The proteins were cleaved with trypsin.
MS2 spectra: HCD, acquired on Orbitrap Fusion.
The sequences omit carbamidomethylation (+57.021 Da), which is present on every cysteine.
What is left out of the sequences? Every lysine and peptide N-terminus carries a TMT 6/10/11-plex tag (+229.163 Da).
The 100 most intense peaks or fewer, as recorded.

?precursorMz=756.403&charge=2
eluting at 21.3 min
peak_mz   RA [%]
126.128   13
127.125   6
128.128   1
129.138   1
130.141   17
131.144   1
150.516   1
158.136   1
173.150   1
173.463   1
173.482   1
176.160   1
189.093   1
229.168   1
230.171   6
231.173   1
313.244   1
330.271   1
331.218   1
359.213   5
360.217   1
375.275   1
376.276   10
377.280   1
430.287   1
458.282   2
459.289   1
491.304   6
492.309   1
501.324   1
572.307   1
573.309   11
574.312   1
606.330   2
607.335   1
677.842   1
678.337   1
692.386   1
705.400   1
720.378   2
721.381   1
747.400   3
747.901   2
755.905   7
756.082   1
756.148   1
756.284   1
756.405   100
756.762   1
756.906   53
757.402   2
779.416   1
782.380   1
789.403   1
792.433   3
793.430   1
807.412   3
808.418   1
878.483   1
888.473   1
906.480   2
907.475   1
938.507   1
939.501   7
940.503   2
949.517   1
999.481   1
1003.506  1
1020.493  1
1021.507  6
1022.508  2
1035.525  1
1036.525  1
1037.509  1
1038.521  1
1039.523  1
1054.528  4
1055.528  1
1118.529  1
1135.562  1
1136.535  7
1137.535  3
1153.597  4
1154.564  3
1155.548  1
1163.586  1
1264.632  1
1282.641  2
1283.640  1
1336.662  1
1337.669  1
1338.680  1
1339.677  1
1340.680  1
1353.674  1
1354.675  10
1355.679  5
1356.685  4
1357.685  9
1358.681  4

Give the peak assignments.
376.28 y1 +K
491.30 y2 +D
606.33 y3 +D
705.40 y4 +V
792.43 y5 +S
939.50 y6 +F
1054.53 y7 +D
1153.60 y8 +V
359.21 b1 +E
458.28 b2 +V
573.31 b3 +D
720.38 b4 +F
807.41 b5 +S
906.48 b6 +V
1021.51 b7 +D
1136.54 b8 +D
1036.53 y7-H2O
1037.51 y7-NH3
789.40 b5-H2O
888.47 b6-H2O
1118.53 b8-H2O
331.22 a1
430.29 a2
692.39 a4
779.42 a5
878.48 a6
747.40 prec-H2O++
756.41 prec++
230.17 intact tag
126.13 reporter
127.13 reporter
128.13 reporter
129.14 reporter
130.14 reporter
131.14 reporter
231.17 intact tag isotope
360.22 b1 isotope
377.28 y1 isotope
459.29 b2 isotope
492.31 y2 isotope
574.31 b3 isotope
607.34 y3 isotope
721.38 b4 isotope
747.90 prec-H2O++ isotope
756.91 prec++ isotope
757.40 prec++ 2nd isotope
793.43 y5 isotope
808.42 b5 isotope
940.50 y6 isotope
1022.51 b7 isotope
1038.52 y7-NH3 isotope
1039.52 y7-NH3 2nd isotope
1055.53 y7 isotope
1137.54 b8 isotope

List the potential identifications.
#1 EVDFSVDDK - very high

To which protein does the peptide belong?
NAD-dependent epimerase/dehydratase domain-containing protein (CHLRE_10g440050v5, A8IIK4), residues 338 to 346; it is shared, with other genes numbering 1.

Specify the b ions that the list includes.
b1, b2, b3, b4, b5, b6, b7 and b8.

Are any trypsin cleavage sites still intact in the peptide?
Count: 0.